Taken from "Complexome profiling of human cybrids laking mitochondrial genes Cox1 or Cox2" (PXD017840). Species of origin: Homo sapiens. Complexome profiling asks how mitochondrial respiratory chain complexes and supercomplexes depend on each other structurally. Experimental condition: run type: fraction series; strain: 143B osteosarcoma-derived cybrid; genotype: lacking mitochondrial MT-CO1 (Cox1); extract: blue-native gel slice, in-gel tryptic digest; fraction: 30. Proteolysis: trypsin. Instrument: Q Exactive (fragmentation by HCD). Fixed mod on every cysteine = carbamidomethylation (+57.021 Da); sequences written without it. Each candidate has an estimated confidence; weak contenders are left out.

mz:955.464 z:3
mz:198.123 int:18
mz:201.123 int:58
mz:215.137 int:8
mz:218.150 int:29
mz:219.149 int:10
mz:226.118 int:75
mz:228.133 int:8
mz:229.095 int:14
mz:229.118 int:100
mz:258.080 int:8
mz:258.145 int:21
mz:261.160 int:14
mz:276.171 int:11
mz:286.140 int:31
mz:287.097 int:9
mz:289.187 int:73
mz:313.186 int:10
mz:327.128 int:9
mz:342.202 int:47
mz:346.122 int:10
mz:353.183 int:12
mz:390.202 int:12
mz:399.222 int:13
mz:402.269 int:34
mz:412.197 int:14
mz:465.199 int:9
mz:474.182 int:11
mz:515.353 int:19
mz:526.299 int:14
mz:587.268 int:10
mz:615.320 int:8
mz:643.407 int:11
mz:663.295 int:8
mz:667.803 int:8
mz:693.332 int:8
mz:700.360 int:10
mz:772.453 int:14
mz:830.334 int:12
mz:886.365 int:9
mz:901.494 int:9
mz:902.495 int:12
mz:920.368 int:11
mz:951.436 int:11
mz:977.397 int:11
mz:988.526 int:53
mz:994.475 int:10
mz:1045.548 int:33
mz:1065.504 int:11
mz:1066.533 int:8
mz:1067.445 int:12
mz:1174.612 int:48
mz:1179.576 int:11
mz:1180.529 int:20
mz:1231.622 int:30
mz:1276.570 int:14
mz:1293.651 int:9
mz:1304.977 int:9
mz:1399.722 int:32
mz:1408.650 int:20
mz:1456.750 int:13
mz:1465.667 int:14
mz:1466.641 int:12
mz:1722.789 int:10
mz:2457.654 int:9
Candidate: unassigned
Measured neutral mass: 2863.370 Da